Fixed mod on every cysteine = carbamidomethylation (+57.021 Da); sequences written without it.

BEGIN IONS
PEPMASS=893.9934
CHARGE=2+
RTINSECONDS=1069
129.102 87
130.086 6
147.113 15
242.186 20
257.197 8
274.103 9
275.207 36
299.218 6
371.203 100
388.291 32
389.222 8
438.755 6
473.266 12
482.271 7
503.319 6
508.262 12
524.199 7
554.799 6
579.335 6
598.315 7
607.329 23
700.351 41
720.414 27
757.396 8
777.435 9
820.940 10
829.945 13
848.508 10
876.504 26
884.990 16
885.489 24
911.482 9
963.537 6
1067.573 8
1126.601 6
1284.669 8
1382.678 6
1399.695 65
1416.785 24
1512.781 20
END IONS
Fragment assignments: 129.102 is y1-H2O; 130.086 is y1-NH3; 147.113 is y1; 242.186 is internal-LK; 257.197 is y2-H2O; 274.103 is internal-SAD; 275.207 is y2; 371.203 is b3; 388.291 is y3; 438.755 is b8^2; 473.266 is b9-H2O^2; 482.271 is b9^2; 503.319 is y4; 508.262 is b4; 554.799 is b10-H2O^2; 579.335 is a5; 598.315 is b11-H2O^2; 607.329 is b5; 700.351 is b13^2; 720.414 is b6; 777.435 is b7; 820.940 is b15^2; 848.508 is a8; 876.504 is b8; 884.990 is p-H2O^2; 885.489 is p-H2O^2 M+1; 911.482 is y8; 963.537 is b9; 1067.573 is y10; 1126.601 is b10; 1284.669 is b12; 1382.678 is b13-NH3; 1399.695 is b13; 1416.785 is y13; 1512.781 is b14
Suggested sequence: RVDHVIGVSYSADLKK - 99%
Molecular formula: C79H131N23O24
Matched intensity: 94%
Bond coverage: 12 of 15
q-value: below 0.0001
Residues whose order the peaks leave open: R1-D3, S11-A12

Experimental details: The sample was sourced from Aliivibrio salmonicida LFI1238. Cultures in minimal medium with 1% beta-chitin harvested at mid-exponential phase; supernatant, pellet and chitin-bound fractions; BugBuster lysis, TCA precipitation, short SDS-gel cleanup, in-gel trypsin digestion, C18 ZipTip; label-free LC-MS/MS on Q Exactive. Conditions of this sample: strain: LFI1238; medium: minimal medium with 1% beta-chitin as sole carbon source; time: mid-exponential phase. enzyme=trypsin. Note that the data were acquired on Q Exactive with HCD fragmentation.